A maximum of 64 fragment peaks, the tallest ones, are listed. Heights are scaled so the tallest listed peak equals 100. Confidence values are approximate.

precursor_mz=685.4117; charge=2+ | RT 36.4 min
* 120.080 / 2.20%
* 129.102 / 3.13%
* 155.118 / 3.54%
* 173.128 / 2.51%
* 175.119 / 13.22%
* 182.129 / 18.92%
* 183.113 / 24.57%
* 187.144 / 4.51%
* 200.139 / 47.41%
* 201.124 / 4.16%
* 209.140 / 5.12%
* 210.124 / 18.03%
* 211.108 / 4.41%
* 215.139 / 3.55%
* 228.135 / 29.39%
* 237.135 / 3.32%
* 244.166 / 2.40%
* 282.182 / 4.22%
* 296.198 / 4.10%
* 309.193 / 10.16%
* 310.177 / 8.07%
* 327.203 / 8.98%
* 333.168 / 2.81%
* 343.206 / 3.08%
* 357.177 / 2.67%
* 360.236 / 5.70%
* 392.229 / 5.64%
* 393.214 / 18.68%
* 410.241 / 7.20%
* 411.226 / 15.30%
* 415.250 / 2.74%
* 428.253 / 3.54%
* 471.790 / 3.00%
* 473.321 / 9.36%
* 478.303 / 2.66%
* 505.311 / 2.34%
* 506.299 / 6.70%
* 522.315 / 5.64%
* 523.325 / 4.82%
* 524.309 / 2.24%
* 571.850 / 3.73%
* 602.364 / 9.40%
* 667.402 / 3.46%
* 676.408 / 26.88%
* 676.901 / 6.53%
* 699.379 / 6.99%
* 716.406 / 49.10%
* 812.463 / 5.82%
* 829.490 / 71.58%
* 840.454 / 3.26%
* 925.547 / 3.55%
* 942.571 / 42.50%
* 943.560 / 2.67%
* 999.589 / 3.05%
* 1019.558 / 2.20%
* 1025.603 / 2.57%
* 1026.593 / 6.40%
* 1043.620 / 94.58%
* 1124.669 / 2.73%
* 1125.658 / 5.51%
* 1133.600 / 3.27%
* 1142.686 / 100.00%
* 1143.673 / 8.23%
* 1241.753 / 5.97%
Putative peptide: QVVTLLNELK[Carbamidomethyl]R
Estimated probability: 90%
Modified residues: carbamidomethylation on K10; Molecular formula: C60H108N18O18; Mass error: -0.0 ppm; Bond coverage: 10 of 10; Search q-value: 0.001; Neutral mass: 1368.809 Da; Stretches of unproven order: none
Ion assignments:
mz,ion
173.128,int VT-CO
175.119,y1+
183.113,int VT-H2O
187.144,int TL-CO
200.139,a2+
201.124,int VT
210.124,b2-H2O+
211.108,b2-NH3+
215.139,int TL
228.135,b2+
309.193,b3-H2O+
310.177,b3-NH3+
327.203,b3+
343.206,y2-NH3+
357.177,int LNE
360.236,y2+
410.241,b4-H2O+
411.226,b4-NH3+
415.250,y6++
428.253,b4+
471.790,y7++
473.321,y3+
522.315,y8++
523.325,b5-H2O+
524.309,b5-NH3+
571.850,y9++
602.364,y4+
676.408,parent-H2O++
676.901,parent-NH3++
699.379,y5-NH3+
716.406,y5+
812.463,y6-NH3+
829.490,y6+
925.547,y7-NH3+
942.571,y7+
1025.603,y8-H2O+
1026.593,y8-NH3+
1043.620,y8+
1124.669,y9-H2O+
1125.658,y9-NH3+
1142.686,y9+
1241.753,y10+

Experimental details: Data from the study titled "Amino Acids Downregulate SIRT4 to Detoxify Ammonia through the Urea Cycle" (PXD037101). Biological source: Mus musculus. Conditions of this sample: material: liver; extract: carbamyl-lysine peptide immunoenrichment. Cleaved with trypsin. Spectra were acquired by HCD fragmentation; the instrument was Orbitrap Fusion Lumos.